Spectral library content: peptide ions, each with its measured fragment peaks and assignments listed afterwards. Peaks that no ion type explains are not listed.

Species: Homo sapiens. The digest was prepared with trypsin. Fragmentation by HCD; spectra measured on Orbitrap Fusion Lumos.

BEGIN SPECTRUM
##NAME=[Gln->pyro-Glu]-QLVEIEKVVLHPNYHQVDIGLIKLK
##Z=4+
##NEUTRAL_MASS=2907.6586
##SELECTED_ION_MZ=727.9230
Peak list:
296.197 : 114 a3; 324.191 : 147 b3; 388.291 : 107 y3; 453.233 : 176 b4; 636.369 : 118 b11^2+;
637.675 : 835 b16^3+; 670.697 : 242 b17^3+; 671.034 : 393 b17^3+ M+1; 671.482 : 515 y6; 709.040 : 941 b18^3+;
723.420 : 252 prec-H2O^4+; 723.669 : 799 prec-NH3^4+; 723.917 : 694 prec-NH3^4+ M+1; 746.736 : 384 b19^3+; 765.744 : 319 b20^3+;
781.787 : 202 y20^3+; 784.565 : 403 y7; 819.475 : 1000 y14^2+; 862.497 : 181 y22^3+; 888.001 : 144 y15^2+;
891.980 : 443 b15^2+; 899.593 : 662 y8; 921.524 : 180 b24^3+; 998.659 : 237 y9; 1134.677 : 272 b10
END SPECTRUM
Match probability: 99%

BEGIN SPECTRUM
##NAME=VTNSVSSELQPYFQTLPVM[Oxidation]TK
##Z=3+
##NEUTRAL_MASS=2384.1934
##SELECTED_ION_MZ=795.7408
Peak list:
173.128 : 77 a2; 201.123 : 95 b2; 233.128 : 300 PY-CO internal; 242.150 : 107 LQ internal; 261.123 : 142 PY internal;
276.134 : 105 FQ internal; 384.187 : 101 b4-H2O; 395.195 : 75 y3; 402.198 : 102 b4; 408.191 : 90 PYF internal;
417.197 : 75 SSEL internal; 483.256 : 173 b5-H2O; 501.268 : 151 b5; 527.319 : 151 y5-CH4SO; 536.250 : 176 QPYF internal;
591.317 : 1000 y5; 661.845 : 74 y11-H2O^2+; 662.345 : 80 y11-H2O^2+ M+1; 670.850 : 433 y11^2+; 704.401 : 250 y6;
741.454 : 59 y7-CH4SO; 786.361 : 95 b8-H2O; 804.373 : 160 b8; 805.449 : 406 y7; 916.485 : 110 y8-NH3;
917.459 : 121 b9; 933.505 : 334 y8; 983.495 : 74 y17-H2O^2+; 1027.507 : 117 b10-H2O; 1028.494 : 123 b10-NH3;
1045.516 : 411 b10; 1080.575 : 332 y9; 1243.636 : 92 y10; 1276.694 : 105 y11-CH4SO; 1305.629 : 59 b12;
1306.639 : 81 b12 M+1; 1322.678 : 144 y11-H2O; 1340.691 : 649 y11
END SPECTRUM
Match probability: 99%

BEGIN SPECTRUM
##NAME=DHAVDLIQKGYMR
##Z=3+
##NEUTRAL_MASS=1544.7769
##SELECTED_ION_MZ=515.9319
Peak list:
225.099 : 191 a2; 253.093 : 1000 b2; 324.131 : 214 b3; 382.698 : 204 b7^2+; 383.189 : 224 y6-NH3^2+;
391.702 : 201 y6^2+; 477.591 : 340 y12^3+; 504.787 : 211 y8^2+; 509.928 : 259 prec-H2O^3+; 510.260 : 736 prec-NH3^3+;
526.245 : 889 y4; 538.229 : 362 b5; 611.838 : 389 y10^2+; 647.353 : 770 y11^2+; 651.310 : 814 b6;
654.338 : 420 y5; 764.393 : 329 b7; 782.400 : 519 y6
END SPECTRUM
Match probability: 99%

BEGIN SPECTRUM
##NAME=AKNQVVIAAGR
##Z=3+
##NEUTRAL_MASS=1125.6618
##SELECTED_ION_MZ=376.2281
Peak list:
175.119 : 226 y1; 232.141 : 163 y2; 303.178 : 443 y3; 374.214 : 1000 y4; 425.214 : 147 b4-NH3;
442.244 : 189 b4; 487.299 : 933 y5; 524.279 : 149 b5-NH3; 541.309 : 251 b5; 586.367 : 178 y6
END SPECTRUM
Match probability: 99%